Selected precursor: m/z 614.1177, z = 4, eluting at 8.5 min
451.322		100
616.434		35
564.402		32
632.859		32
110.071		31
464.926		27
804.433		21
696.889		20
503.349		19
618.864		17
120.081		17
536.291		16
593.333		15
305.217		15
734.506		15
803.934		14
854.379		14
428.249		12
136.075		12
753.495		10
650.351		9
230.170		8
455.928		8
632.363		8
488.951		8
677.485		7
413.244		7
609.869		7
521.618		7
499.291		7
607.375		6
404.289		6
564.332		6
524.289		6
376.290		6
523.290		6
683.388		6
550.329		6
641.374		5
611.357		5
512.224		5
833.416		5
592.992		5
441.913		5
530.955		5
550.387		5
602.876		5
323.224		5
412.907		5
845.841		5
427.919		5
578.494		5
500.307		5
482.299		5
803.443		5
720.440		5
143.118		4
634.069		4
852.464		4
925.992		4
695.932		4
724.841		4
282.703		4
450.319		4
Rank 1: (tmtpro)-VVLHPNYHQVDIGLIK(tmtpro) (0.99)
PTMs: a TMTpro tag on the N-terminus and a TMTpro tag on K16 | Chemical formula: C102[13C]14H187N25[15N]4O28 | Mass error: -1.4 ppm | Share of listed intensity explained: 59% | Bonds covered: 11 of 15 | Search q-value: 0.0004 | Protein match: Haptoglobin-related protein (HPR, P00739) | Taxon: Homo sapiens | Precursor neutral mass: 2452.442 Da | Order not shown by the fragments: V1-V2, P5-Y7, V10-D11
Annotation: 451.322 is y(1); 616.434 is b(3); 564.402 is y(2); 632.859 is b(8)^2; 110.071 is imm(H); 464.926 is b(9)^3; 804.433 is b(11)^2 isotope; 696.889 is b(9)^2; 503.349 is b(2); 536.291 is b(11)^3; 734.506 is y(4); 803.934 is b(11)^2; 136.075 is imm(Y); 753.495 is b(4); 677.485 is y(3); 609.869 is precursor-17^4; 564.332 is b(7)^2; 376.290 is a(1); 512.224 is int HPNY; 592.992 is b(13)^3; 282.703 is y(2)^2

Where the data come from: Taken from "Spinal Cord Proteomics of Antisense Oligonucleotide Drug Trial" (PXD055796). Taxonomy: Homo sapiens. Conditions of this sample: run type: fraction series; material: spinal cord tissue; extract: high-pH reversed-phase peptide fraction; fraction: 23. Protease: trypsin. Setup: Orbitrap Astral, HCD.